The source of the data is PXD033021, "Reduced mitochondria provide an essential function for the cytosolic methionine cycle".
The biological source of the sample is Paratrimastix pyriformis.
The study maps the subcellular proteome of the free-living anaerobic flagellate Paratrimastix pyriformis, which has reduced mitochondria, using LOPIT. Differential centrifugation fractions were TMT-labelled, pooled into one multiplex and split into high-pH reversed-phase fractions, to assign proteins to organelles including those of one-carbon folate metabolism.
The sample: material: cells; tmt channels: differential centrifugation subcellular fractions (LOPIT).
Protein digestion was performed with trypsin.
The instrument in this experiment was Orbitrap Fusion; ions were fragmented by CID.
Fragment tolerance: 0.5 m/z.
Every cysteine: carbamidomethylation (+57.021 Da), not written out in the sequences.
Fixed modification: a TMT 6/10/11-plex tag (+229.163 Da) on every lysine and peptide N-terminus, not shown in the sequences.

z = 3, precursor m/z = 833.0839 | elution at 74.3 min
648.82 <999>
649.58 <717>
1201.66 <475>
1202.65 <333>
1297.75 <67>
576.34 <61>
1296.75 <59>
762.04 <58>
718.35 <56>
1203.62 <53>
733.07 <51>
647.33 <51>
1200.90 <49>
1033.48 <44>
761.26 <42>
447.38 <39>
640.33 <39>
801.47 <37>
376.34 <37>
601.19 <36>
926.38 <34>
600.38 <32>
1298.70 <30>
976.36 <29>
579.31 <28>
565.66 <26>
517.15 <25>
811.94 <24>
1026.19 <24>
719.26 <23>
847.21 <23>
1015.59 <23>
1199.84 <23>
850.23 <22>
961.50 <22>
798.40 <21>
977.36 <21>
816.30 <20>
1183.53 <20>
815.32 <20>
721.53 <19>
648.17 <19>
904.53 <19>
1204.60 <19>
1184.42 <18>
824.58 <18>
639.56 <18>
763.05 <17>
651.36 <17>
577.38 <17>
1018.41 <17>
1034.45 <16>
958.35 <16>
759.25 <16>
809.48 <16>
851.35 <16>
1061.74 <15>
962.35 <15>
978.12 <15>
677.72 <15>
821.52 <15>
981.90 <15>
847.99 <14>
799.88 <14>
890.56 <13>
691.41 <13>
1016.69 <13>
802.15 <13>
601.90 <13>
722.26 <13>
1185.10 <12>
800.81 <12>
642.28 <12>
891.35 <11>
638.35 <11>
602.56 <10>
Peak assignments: 376.34 (y1), 447.38 (y2), 576.34 (y3), 647.33 (y4), 600.38 (y10(2+)), 1296.75 (y11), 648.82 (y11(2+)), 733.07 (y13(2+)), 718.35 (b4), 976.36 (b6), 1033.48 (b7), 1201.66 (b9), 961.50 (b17(2+)), 1026.19 (b18(2+)), 1183.53 (b9-H2O), 577.38 (y3 13C), 648.17 (y4 13C), 719.26 (b4 13C), 977.36 (b6 13C), 1034.45 (b7 13C), 1184.42 (b9-H2O 13C), 1202.65 (b9 13C)
Top hit: TEEEEEGPAPPPTGEAAEAK
Confidence in the match: 99%
Elemental formula: C101[13C]8H171N23[15N]2O41
Calculated monoisotopic mass: 2496.2273 Da
Error: +1.0 ppm
Matched intensity: 56%
Backbone bonds with an ion: 9 of 19
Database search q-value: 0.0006
Organism: Paratrimastix pyriformis
Stretches of unproven order: T1-E4, P8-A9, P11-A16